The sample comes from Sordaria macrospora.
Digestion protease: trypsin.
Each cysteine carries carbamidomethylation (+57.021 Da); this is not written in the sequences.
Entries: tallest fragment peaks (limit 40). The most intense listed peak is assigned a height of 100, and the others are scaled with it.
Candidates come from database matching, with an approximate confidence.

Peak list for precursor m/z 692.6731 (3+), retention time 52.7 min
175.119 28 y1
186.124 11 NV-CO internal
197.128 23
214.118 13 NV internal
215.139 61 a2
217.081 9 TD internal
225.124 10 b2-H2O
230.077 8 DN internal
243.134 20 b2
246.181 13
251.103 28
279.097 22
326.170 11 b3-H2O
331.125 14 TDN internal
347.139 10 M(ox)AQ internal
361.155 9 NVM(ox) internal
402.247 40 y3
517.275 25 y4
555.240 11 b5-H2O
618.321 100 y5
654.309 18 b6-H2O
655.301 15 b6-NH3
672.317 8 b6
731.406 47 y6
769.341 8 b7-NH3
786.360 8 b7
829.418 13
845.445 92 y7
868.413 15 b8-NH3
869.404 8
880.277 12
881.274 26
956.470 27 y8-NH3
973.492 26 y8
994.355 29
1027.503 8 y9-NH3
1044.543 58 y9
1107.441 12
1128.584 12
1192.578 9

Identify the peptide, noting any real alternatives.
ELTDNVNVM(ox)AQNLTDQVR
How sure: near certain
Next best: none

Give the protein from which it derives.
histidine kinase (SMACR_00616, A0A8S8ZHC5), residues 263 to 280; number of other genes with the same peptide: 1.

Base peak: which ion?
That peak, m/z 618.321, is y5: the last 5 residues (TDQVR), charge 1+.

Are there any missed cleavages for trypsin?
Missed cleavages: none.